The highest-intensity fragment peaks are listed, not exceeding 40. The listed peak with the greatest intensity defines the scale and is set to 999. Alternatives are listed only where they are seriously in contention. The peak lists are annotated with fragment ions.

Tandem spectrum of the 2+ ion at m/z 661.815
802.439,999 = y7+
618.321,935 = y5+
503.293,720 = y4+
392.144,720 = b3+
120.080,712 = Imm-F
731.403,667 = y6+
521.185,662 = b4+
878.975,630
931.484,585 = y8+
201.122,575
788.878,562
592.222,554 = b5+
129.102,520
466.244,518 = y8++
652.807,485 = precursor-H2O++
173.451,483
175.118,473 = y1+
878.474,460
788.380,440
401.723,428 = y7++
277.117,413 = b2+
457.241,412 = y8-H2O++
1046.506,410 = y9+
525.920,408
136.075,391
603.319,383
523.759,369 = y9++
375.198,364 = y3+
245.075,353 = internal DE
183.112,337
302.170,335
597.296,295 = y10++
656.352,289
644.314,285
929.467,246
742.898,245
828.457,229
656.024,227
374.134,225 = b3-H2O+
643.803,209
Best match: [Formyl]-TFDEALDKAER
Conf.: probable
Calculated mass: 1321.6150 Da | Explained intensity: 61% | Bonds covered: 9 of 10 | Stretches of unproven order: A9-E10

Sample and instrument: Conditions of this sample: material: cell lysate; treatment: vehicle (DMSO); time: 4 h. Protein digestion was performed with trypsin. Note that the instrument was Orbitrap Fusion.